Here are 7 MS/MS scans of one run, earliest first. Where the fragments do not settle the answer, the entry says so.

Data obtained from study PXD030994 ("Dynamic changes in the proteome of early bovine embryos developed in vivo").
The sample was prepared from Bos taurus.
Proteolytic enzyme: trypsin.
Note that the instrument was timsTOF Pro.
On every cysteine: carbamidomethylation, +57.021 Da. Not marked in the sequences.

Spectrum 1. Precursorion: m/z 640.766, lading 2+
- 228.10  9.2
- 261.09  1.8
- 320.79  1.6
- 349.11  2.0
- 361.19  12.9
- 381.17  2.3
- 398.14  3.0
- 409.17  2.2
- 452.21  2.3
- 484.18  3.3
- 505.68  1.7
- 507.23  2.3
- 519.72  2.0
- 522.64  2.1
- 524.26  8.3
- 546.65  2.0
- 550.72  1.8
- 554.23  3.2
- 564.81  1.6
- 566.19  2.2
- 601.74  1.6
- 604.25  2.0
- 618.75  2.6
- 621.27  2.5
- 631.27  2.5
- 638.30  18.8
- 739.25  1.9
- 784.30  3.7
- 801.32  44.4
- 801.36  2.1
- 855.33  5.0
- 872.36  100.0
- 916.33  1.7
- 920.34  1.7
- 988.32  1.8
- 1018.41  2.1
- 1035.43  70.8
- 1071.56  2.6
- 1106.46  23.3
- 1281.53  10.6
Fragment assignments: b3-H2O at 228.10 | y2 at 361.19 | b4 at 409.17 | y3-NH3 at 507.23 | y3 at 524.26 | y4-NH3 at 621.27 | y4 at 638.30 | b7-H2O at 739.25 | y5-NH3 at 784.30 | y5 at 801.32 | y6-NH3 at 855.33 | y6 at 872.36 | b8 at 920.34 | y7-NH3 at 1018.41 | y7 at 1035.43 | y8 at 1106.46
Proposed peptides:
* SSAYAM[+31.9898]NYWR (confidence 90%)
Calculated monoisotopic mass: 1279.5292 Da; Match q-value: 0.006

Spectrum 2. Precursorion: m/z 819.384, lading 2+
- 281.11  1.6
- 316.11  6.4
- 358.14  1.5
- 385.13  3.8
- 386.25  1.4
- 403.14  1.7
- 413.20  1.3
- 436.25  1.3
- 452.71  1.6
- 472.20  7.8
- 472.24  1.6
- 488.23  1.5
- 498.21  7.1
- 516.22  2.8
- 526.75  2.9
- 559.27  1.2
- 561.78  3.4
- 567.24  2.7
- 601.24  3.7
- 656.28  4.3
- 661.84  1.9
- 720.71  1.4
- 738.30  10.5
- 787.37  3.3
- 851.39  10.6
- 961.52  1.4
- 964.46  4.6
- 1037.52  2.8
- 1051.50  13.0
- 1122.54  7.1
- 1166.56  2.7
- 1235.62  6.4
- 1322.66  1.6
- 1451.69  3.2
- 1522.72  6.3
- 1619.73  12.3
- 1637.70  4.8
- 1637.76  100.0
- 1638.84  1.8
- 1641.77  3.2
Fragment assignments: b3 at 316.11 | b4-H2O at 385.13 | b4 at 403.14 | y3 at 472.20 | a5 at 488.23 | b5-H2O at 498.21 | b5 at 516.22 | y9(2+) at 561.78 | y4 at 601.24 | b7-H2O at 656.28 | y11(2+) at 661.84 | y5 at 738.30 | b8 at 787.37 | y6 at 851.39 | y7 at 964.46 | b10 at 1037.52 | y8 at 1051.50 | y9 at 1122.54 | b11 at 1166.56 | y10 at 1235.62 | y11 at 1322.66 | y12 at 1451.69 | y13 at 1522.72 | precursor at 1637.76
Proposed peptides:
* DAESLASLLHEHCR (confidence 99%)
Calculated monoisotopic mass: 1636.7628 Da; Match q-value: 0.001; Protein: NACHT, LRR and PYD domains-containing protein 5 (NLRP5, Q647I9)

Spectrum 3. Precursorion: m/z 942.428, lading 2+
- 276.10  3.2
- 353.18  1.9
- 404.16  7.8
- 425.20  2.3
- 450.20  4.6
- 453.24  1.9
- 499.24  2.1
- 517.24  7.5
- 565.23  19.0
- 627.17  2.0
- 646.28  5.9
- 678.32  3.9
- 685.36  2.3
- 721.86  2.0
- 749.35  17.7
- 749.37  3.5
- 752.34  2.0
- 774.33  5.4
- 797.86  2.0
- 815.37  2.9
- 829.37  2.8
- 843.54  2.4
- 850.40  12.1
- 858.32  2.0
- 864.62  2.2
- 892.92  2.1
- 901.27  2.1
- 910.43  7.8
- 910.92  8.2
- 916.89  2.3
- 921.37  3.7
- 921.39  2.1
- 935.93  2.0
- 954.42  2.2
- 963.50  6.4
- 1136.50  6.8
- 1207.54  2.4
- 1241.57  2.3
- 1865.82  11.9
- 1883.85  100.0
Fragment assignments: y3 at 450.20 | y4 at 565.23 | y5 at 678.32 | y6-CH4SO at 685.36 | y6 at 749.37 | y7 at 850.40 | precursor-CH4SO(2+) at 910.43 | b7 at 921.39 | y8 at 963.50
Proposed peptides:
* MQQLEQM[+31.9898]LTALDQM[+15.9949]R (confidence 30%)
* M[+31.9898]QQLEQMLTALDQM[+15.9949]R (confidence 10%)
Localization is not certain.

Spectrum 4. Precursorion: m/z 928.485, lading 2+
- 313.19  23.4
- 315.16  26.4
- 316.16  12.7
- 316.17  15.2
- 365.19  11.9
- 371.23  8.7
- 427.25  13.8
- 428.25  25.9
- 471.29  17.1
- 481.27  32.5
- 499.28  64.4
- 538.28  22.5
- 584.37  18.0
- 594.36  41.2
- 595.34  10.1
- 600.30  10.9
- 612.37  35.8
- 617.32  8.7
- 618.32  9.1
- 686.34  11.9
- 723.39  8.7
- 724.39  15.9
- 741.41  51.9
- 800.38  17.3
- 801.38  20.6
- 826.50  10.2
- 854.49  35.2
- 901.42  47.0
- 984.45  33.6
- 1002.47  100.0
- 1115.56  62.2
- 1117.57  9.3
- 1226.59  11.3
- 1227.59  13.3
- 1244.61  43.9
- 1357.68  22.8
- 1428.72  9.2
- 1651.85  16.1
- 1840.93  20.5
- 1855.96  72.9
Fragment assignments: internal QLA at 313.19 | b3 at 315.16 | internal LAIE at 427.25 | b4 at 428.25 | a5 at 471.29 | b5-H2O at 481.27 | b5 at 499.28 | a6 at 584.37 | b6-H2O at 594.36 | b6-NH3 at 595.34 | y6-NH3 at 600.30 | b6 at 612.37 | y6 at 617.32 | y7 at 686.34 | b7-H2O at 723.39 | b7 at 741.41 | y8 at 800.38 | a8 at 826.50 | b8 at 854.49 | y9 at 901.42 | y10-H2O at 984.45 | y10 at 1002.47 | y11 at 1115.56 | y12-H2O at 1226.59 | y12-H2O 13C at 1227.59 | y12 at 1244.61 | y13 at 1357.68 | y14 at 1428.72 | y16-H2O at 1651.85 | precursor at 1855.96
Proposed peptides:
* SVQLAIEITTNS[-18.0106]QEAAAK (confidence 35%)

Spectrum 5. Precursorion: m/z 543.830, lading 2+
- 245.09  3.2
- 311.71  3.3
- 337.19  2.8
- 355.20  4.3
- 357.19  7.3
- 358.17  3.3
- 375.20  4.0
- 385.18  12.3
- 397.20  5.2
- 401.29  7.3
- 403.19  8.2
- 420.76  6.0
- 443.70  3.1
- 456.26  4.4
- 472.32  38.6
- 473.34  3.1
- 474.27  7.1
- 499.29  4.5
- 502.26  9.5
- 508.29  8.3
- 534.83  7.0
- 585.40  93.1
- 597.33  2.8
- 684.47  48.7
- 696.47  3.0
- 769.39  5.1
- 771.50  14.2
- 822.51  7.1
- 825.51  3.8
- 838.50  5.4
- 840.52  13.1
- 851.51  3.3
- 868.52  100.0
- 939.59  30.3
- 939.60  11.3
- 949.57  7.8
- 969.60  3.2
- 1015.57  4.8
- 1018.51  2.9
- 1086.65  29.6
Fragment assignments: a4 at 375.20 | b4-H2O at 385.18 | y3 at 401.29 | b4 at 403.19 | y8(2+) at 420.76 | y4 at 472.32 | a5 at 474.27 | b5 at 502.26 | precursor-H2O(2+) at 534.83 | y5 at 585.40 | b6-H2O at 597.33 | y6 at 684.47 | y7 at 771.50 | y8-H2O at 822.51 | y8 at 840.52 | y9 at 939.60 | precursor at 1086.65
Proposed peptides:
* FVS[-18.0106]SVIALLR (confidence 90%)
Calculated monoisotopic mass: 1085.6597 Da; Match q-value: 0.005

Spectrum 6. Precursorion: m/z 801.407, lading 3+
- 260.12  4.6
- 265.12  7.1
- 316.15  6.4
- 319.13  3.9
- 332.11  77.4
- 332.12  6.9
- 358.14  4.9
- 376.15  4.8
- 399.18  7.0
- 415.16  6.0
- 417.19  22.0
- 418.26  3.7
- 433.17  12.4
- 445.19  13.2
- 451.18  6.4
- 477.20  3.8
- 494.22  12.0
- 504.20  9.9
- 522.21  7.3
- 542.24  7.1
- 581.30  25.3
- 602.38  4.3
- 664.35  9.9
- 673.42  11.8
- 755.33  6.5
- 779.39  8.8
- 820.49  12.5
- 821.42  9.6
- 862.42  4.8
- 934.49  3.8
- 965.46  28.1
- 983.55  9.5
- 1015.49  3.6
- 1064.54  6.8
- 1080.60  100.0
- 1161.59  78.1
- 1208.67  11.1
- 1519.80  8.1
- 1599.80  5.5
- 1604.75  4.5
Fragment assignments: y4 at 418.26 | internal EYTG at 451.18 | y6 at 602.38 | y7 at 673.42 | y8 at 820.49 | y9 at 983.55 | y10 at 1080.60 | y12 at 1208.67
Proposed peptides:
* IGVVGGCREYTGAPYFAAISALK via the M+2 peak (confidence 90%)
Calculated monoisotopic mass: 2399.2308 Da; Protein: ATP-dependent (S)-NAD(P)H-hydrate dehydratase (NAXD, E1BNQ4)

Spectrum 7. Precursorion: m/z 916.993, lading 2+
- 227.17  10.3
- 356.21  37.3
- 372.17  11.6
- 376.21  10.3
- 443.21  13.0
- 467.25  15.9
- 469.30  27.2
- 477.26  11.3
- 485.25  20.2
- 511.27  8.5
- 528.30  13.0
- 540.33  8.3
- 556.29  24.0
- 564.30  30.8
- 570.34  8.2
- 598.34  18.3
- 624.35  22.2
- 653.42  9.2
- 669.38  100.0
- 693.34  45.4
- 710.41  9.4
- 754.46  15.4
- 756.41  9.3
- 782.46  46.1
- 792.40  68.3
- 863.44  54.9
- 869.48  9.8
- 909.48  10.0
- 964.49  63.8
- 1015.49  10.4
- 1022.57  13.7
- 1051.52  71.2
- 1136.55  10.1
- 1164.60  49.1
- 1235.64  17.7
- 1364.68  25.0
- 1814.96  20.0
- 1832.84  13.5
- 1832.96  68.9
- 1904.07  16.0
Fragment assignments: b2 at 227.17 | b3 at 356.21 | internal ELE at 372.17 | y4 at 376.21 | internal ELEA at 443.21 | b4 at 469.30 | y5 at 477.26 | internal LELE at 485.25 | y6 at 564.30 | a5 at 570.34 | b5 at 598.34 | b6 at 669.38 | y7 at 693.34 | a7 at 754.46 | b7 at 782.46 | y8 at 792.40 | y9 at 863.44 | b8 at 869.48 | y10 at 964.49 | y11 at 1051.52 | y12 at 1164.60 | y13 at 1235.64 | y14 at 1364.68 | precursor at 1832.96
Proposed peptides:
* LLELEALSTAVESTGTAK (confidence 99%)
Calculated monoisotopic mass: 1831.9779 Da; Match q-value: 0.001; Protein: Major vault protein (MVP, Q3SYU9)